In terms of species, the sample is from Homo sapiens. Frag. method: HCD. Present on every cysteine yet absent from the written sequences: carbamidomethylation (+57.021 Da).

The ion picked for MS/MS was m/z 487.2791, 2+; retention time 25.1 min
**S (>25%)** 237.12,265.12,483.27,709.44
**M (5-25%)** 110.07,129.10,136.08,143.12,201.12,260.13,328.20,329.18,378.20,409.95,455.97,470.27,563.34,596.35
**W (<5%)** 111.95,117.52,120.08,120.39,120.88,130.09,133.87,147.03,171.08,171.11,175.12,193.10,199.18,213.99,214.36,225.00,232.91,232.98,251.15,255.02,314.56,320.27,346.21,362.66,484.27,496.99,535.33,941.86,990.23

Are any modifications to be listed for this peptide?
The answer is no.

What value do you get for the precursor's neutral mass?
In daltons, 972.544, from (m/z − 1.00728) × 2.

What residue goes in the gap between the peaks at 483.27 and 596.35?
The gap equals 113.08 and corresponds to leucine or isoleucine (L/I), which has a residue mass of 113.08.

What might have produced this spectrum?
TYLIHQAK (0.95)

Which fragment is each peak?
| m/z | ion |
|---|---|
| 110.07 | immonium H |
| 129.10 | y(1)-H2O |
| 130.09 | y(1)-NH3 |
| 136.08 | immonium Y |
| 201.12 | y(2)-NH3 |
| 237.12 | a(2) |
| 251.15 | IH internal |
| 265.12 | b(2) |
| 328.20 | y(3)-H2O |
| 329.18 | y(3)-NH3 |
| 346.21 | y(3) |
| 378.20 | b(3) |
| 483.27 | y(4) |
| 596.35 | y(5) |
| 709.44 | y(6) |

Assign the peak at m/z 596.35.
The signal at m/z 596.35 is annotated y(5): the last 5 residues (IHQAK), charge 1+.